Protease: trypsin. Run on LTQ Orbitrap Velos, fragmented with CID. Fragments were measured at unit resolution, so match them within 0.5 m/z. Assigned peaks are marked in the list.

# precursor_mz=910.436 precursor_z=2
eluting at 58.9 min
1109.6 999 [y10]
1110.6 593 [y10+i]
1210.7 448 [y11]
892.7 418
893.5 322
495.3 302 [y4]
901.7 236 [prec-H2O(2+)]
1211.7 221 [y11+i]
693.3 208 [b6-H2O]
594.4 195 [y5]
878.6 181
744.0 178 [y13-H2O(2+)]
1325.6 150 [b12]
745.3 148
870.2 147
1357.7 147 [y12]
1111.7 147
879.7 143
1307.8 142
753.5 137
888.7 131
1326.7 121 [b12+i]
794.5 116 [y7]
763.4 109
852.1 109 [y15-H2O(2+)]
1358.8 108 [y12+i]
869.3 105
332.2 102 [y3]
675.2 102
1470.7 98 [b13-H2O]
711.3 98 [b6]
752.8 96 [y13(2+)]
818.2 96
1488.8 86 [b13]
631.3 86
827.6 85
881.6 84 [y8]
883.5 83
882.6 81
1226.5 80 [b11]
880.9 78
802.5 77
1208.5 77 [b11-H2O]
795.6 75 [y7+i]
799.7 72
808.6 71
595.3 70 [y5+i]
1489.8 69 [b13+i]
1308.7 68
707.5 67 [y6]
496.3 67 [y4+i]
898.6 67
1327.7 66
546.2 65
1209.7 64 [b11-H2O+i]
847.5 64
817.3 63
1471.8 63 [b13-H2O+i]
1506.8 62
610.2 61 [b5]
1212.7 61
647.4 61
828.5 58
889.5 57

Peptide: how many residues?
Peptide length = 16 residues.

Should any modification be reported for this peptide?
The answer is yes: oxidation on M5.

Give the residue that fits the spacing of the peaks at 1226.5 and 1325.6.
The separation is 99.1, consistent with valine (V) at residue mass 99.1.

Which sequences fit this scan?
  VSEFM[Oxidation]TPMSSIVYANK [0.99]

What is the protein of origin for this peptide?
Inositol-5'-monophosphate dehydrogenase (IMP dehydrogenase) (IMPDH) (IMPD) (guaB, Q185K9), residues 163 to 178.

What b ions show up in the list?
b5, b6, b11, b12 and b13.

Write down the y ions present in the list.
y3, y4, y5, y6, y7, y8, y10, y11, y12 and y13.